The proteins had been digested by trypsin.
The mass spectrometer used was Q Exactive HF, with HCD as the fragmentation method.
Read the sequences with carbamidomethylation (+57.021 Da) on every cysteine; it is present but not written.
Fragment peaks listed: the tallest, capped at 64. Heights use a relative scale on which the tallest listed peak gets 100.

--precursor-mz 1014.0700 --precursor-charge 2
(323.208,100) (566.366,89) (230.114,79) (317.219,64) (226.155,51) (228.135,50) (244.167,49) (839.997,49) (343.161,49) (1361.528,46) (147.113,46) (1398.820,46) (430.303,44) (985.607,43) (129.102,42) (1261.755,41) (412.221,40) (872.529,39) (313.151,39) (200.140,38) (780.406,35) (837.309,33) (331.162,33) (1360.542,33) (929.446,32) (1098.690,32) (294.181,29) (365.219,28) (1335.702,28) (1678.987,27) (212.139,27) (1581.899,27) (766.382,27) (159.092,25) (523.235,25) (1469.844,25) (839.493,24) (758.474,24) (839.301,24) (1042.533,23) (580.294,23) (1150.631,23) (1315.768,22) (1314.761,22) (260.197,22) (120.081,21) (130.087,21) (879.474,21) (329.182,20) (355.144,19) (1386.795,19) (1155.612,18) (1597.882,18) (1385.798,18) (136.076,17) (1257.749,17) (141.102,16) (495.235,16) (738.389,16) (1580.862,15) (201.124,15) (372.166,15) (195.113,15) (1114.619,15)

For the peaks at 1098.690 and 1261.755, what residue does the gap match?
Gap: 163.065 | Match: tyrosine (Y) | Residue mass: 163.063

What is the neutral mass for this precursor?
Computed: 2026.125 Da. Method: (m/z − 1.00728) × 2.

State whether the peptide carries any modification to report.
No modification to report.

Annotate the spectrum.
147.113 -> y1; 260.197 -> y2; 317.219 -> y3; 430.303 -> y4; 758.474 -> y8; 872.529 -> y9; 985.607 -> y10; 1098.690 -> y11; 1261.755 -> y12; 1398.820 -> y13; 1469.844 -> y14; 1597.882 -> y15; 230.114 -> b2; 331.162 -> b3; 766.382 -> b7; 929.446 -> b8; 1042.533 -> b9; 1155.612 -> b10; 129.102 -> y1-H2O; 130.087 -> y1-NH3; 1580.862 -> y15-NH3; 1678.987 -> y16-H2O; 839.997 -> y16-H2O 2+; 313.151 -> b3-H2O; 412.221 -> b4-H2O; 738.389 -> a7; 200.140 -> internal VQ-CO; 201.124 -> internal TV; 228.135 -> internal VQ; 329.182 -> internal QTV; 372.166 -> internal AHY; 136.076 -> immonium Y

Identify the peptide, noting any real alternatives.
TQTVQAHYILNGGTLLGLK
Estimated confidence: 99%
Could also be: none close